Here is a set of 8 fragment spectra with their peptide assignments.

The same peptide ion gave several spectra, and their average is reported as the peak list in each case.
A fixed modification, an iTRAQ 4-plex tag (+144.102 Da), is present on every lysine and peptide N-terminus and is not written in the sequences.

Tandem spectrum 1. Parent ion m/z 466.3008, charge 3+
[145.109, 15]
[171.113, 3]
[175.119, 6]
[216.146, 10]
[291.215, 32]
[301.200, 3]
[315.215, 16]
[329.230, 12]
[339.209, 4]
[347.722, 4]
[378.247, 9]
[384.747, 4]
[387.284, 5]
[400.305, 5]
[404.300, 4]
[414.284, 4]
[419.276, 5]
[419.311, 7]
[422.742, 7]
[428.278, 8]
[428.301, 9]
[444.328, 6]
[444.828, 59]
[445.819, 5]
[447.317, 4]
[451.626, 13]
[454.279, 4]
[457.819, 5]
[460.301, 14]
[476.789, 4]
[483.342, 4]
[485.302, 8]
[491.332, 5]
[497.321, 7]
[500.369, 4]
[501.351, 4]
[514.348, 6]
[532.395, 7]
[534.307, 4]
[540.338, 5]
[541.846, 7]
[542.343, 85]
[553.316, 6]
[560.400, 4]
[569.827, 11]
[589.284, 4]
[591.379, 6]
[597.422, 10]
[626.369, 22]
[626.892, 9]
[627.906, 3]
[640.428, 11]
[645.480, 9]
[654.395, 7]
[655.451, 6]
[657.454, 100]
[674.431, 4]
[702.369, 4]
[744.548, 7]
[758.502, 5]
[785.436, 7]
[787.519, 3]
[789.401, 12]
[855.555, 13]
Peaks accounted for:
y1 +R	175.119
y2 +K	447.317
y3 +I	560.400
y4 +P	657.454
y4++	329.230
y5 +T	758.502
y6 +P	855.555
y6++	428.278
y7++ +N	485.302
y8++ +L	541.846
y9++ +V	591.379
b1 +A	216.146
b2 +V	315.215
b3 +L	428.301
b4 +N	542.343
y4-NH3	640.428
y6-H2O++	419.276
y7-NH3++	476.789
a3	400.305
a4	514.348
precursor-H2O+++	460.301
int(PIK)	483.342
intact tag	145.109
Possible peptides:
#1 AVLNPTPIKR (confidence 99%)
Monoisotopic mass: 1395.8806 Da
Residues whose order the peaks leave open: none

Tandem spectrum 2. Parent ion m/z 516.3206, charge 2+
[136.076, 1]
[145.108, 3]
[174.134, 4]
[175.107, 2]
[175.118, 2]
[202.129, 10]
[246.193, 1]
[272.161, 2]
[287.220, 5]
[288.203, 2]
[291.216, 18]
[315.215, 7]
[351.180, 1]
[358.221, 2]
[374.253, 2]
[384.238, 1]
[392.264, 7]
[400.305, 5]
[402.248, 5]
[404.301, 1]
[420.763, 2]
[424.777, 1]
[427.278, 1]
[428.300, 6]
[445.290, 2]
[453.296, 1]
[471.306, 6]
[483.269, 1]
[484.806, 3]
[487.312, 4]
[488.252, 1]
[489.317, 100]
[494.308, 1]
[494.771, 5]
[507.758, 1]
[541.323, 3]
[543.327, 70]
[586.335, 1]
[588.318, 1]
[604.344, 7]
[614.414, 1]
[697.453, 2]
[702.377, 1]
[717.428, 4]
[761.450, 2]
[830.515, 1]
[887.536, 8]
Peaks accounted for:
y1 +K	291.216
y2 +T	392.264
y3 +P	489.317
y4 +D	604.344
y5 +I	717.428
y6 +I	830.515
b1 +G	202.129
b2 +I	315.215
b3 +I	428.300
b4 +D	543.327
y2-H2O	374.253
y3-H2O	471.306
y4-H2O	586.335
a1	174.134
a2	287.220
a3	400.305
intact tag	145.108
Possible peptides:
#1 GIIDPTK (confidence 99%)
Monoisotopic mass: 1030.6266 Da
Residues whose order the peaks leave open: none

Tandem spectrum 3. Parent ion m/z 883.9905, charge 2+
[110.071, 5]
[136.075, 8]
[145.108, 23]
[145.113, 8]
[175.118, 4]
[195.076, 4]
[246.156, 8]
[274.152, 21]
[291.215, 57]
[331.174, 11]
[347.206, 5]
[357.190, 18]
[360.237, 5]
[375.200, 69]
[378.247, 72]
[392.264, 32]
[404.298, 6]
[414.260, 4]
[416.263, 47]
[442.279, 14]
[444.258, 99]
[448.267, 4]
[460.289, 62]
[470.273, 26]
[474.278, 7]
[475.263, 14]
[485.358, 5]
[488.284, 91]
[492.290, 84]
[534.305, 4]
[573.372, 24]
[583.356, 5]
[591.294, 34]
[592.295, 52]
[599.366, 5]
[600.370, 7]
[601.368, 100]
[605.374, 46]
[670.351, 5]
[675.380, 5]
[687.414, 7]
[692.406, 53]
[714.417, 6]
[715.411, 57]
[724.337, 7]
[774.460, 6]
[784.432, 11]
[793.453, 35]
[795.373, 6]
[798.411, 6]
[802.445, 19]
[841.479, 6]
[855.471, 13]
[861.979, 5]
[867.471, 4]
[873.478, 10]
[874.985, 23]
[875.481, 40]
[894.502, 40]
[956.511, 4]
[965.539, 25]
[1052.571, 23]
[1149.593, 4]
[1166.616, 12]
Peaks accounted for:
y1 +K	291.215
y2 +S	378.247
y3 +N	492.290
y4 +L	605.374
y5 +S	692.406
y6 +T	793.453
y7 +T	894.502
y8 +A	965.539
y9 +S	1052.571
y10 +N	1166.616
b1 +E	274.152
b2 +T	375.200
b3 +L	488.284
b4 +L	601.368
b5 +N	715.411
b6 +S	802.445
b7 +A	873.478
y2-H2O	360.237
y3-H2O	474.278
y3-NH3	475.263
y5-NH3	675.380
y10-NH3	1149.593
b2-H2O	357.190
b3-H2O	470.273
b4-H2O	583.356
b6-H2O	784.432
b7-H2O	855.471
b8-H2O	956.511
a1	246.156
a2	347.206
a3	460.289
a4	573.372
a5	687.414
precursor-H2O++	874.985
precursor-NH3++	875.481
intact tag	145.108
Possible peptides:
#1 ETLLNSATTSLNSK (confidence 99%)
Monoisotopic mass: 1765.9665 Da
Residues whose order the peaks leave open: none

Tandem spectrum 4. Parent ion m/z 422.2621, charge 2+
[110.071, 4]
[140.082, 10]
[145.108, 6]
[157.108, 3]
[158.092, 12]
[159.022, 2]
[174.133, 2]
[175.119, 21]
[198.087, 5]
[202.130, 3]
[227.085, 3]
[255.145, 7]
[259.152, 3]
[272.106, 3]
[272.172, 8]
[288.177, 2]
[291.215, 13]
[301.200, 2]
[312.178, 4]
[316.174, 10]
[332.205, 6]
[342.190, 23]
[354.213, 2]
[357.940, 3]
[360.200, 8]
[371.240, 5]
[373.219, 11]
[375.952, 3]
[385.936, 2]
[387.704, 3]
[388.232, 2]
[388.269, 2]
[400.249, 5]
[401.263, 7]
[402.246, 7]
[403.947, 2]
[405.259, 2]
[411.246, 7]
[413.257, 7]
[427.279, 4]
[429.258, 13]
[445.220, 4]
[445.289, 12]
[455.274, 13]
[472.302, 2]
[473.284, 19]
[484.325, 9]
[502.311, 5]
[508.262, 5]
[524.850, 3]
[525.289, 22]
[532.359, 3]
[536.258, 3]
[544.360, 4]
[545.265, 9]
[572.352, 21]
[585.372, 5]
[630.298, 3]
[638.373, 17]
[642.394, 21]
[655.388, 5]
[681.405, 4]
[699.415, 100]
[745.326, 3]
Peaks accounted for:
y1 +R	175.119
y2 +P	272.172
y3 +V	371.240
y4 +I	484.325
y5 +T	585.372
y6 +G	642.394
b1 +G	202.130
b2 +G	259.152
b3 +T	360.200
b4 +I	473.284
b5 +V	572.352
y1-H2O	157.108
y1-NH3	158.092
y2-NH3	255.145
y3-NH3	354.213
b3-H2O	342.190
b4-H2O	455.274
a3	332.205
a4	445.289
a5	544.360
precursor-H2O++	413.257
intact tag	145.108
Possible peptides:
#1 GGTIVPR (confidence 99%)
Monoisotopic mass: 842.5096 Da
Residues whose order the peaks leave open: none

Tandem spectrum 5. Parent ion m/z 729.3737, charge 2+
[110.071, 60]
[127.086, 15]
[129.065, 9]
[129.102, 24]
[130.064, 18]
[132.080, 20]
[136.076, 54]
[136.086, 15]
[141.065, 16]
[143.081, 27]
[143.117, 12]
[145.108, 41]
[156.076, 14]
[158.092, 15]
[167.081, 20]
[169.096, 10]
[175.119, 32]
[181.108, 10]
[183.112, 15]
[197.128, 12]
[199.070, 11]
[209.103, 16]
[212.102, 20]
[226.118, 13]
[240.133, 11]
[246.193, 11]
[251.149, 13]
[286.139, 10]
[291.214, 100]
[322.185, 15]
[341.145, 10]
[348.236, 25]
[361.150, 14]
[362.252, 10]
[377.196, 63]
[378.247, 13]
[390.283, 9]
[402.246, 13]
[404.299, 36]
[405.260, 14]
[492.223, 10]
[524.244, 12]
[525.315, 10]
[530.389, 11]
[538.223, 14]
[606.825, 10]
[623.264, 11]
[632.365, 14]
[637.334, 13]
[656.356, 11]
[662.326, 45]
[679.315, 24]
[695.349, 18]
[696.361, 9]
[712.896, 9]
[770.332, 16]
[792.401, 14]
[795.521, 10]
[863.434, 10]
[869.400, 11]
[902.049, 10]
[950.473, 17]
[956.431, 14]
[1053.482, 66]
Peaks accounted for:
y1 +R	175.119
y3 +AM	377.196
y4 +D	492.223
y5 +M	623.264
y6 +F	770.332
y7 +V	869.400
y8 +S	956.431
y9 +P	1053.482
b2 +FL	405.260
y1-NH3	158.092
intact tag	145.108
Possible peptides:
#1 FLPSVFMDAMR (confidence 99%)
Monoisotopic mass: 1456.7329 Da
Residues whose order the peaks leave open: F1-L2, A9-M10

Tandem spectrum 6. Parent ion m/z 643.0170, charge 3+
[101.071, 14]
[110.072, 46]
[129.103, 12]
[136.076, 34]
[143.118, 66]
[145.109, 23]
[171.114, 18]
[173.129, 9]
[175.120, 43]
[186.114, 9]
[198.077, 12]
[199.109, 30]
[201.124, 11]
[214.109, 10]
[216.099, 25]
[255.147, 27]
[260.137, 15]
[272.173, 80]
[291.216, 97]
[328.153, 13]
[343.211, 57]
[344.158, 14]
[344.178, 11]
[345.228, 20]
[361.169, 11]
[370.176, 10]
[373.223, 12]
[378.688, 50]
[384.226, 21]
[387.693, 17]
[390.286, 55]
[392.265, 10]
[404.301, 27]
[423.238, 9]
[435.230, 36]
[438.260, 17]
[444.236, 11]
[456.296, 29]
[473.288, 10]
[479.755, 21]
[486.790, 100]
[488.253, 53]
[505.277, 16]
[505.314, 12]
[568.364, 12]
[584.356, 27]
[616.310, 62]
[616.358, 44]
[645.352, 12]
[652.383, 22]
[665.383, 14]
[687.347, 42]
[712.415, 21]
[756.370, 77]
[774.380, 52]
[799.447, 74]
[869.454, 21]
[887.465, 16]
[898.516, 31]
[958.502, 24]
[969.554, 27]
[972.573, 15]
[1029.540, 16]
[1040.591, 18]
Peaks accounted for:
y1 +R	175.120
y2 +P	272.173
y3 +A	343.211
y4 +L	456.296
y5 +Q	584.356
y6 +Q	712.415
y7 +S	799.447
y8 +V	898.516
y9 +A	969.554
y10 +A	1040.591
b1 +D	260.137
b2 +L	373.223
b3 +D	488.253
b4 +Q	616.310
b5 +A	687.347
b6 +S	774.380
b7 +L	887.465
b8 +A	958.502
b9 +A	1029.540
y2-NH3	255.147
b6-H2O	756.370
b7-H2O	869.454
a2	345.228
int(AV-CO)	143.118
int(AV)	171.114
int(SL-CO)	173.129
int(SL)	201.124
int(SQ)	216.099
int(SQQ)	344.158
imm(Q)	101.071
intact tag	145.109
Possible peptides:
#1 DLDQASLAAVSQQLAPR (confidence 99%)
Monoisotopic mass: 1926.0292 Da
Residues whose order the peaks leave open: none

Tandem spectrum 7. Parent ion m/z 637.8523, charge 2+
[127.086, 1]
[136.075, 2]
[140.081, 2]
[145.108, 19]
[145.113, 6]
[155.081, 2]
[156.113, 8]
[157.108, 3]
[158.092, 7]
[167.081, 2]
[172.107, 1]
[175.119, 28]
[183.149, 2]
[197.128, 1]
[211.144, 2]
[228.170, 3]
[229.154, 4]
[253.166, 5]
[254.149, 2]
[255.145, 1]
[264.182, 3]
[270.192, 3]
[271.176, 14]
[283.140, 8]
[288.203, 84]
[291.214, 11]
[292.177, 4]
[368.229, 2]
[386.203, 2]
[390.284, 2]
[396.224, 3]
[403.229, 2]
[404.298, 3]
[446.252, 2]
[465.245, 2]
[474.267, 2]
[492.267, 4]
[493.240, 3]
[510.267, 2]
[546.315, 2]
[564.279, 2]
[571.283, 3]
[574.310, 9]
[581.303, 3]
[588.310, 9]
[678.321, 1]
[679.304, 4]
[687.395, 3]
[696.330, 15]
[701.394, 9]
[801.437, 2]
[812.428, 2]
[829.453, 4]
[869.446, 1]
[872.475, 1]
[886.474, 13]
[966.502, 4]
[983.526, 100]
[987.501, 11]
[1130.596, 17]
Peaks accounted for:
y1 +R	175.119
y2 +L	288.203
y3 +D	403.229
y4 +A	474.267
y5 +N	588.310
y6 +L	701.394
y7 +Q	829.453
y8 +G	886.474
y9 +P	983.526
y9++	492.267
b1 +F	292.177
b3 +PG	446.252
b4 +Q	574.310
b5 +L	687.395
b6 +N	801.437
b7 +A	872.475
b8 +D	987.501
y1-H2O	157.108
y1-NH3	158.092
y2-H2O	270.192
y2-NH3	271.176
y3-NH3	386.203
y5-NH3	571.283
y7-NH3	812.428
y8-NH3	869.446
y9-NH3	966.502
a1	264.182
a4	546.315
int(PG-CO)	127.086
int(PG)	155.081
int(PGQ)	283.140
int(PGQL)	396.224
int(PGQLN)	510.267
int(PGQLNA)	581.303
intact tag	145.108
Possible peptides:
#1 FPGQLNADLR (confidence 99%)
Monoisotopic mass: 1273.6901 Da
Residues whose order the peaks leave open: none

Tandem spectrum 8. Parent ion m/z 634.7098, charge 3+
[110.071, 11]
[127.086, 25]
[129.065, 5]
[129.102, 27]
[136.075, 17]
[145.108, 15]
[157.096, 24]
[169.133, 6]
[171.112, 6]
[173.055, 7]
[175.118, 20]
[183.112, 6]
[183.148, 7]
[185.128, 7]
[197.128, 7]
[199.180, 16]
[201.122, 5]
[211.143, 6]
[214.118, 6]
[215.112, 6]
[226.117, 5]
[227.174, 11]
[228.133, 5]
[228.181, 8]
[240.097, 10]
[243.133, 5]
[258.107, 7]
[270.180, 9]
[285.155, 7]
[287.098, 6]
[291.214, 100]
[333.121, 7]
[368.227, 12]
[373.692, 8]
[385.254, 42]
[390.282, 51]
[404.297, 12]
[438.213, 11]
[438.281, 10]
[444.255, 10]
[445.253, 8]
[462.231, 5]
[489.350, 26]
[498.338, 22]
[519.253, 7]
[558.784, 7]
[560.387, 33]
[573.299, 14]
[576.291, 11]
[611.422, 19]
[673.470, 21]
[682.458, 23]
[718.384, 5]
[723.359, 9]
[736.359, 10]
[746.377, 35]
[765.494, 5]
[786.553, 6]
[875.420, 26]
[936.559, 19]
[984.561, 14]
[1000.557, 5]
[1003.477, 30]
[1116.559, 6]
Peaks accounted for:
y1 +K	291.214
y2 +V	390.282
y3 +V	489.350
y4 +A	560.387
y5 +L	673.470
y6 +L	786.553
b3 +ETS	462.231
b4 +G	519.253
b6 +NL	746.377
b7 +E	875.420
b8 +Q	1003.477
b9 +L	1116.559
a6	718.384
int(AV)	171.112
int(LA)	185.128
int(LL-CO)	199.180
int(LL)	227.174
int(NL)	228.133
int(EQ-H2O)	240.097
int(LE)	243.133
int(EQ)	258.107
int(AVV)	270.180
int(GNL)	285.155
intact tag	145.108
Possible peptides:
#1 ETSGNLEQLLLAVVK (confidence 99%)
Monoisotopic mass: 1901.1077 Da
Residues whose order the peaks leave open: E1-S3, N5-L6

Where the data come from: The sample was obtained from Plasmodium falciparum. The experiment used HCD for fragmentation.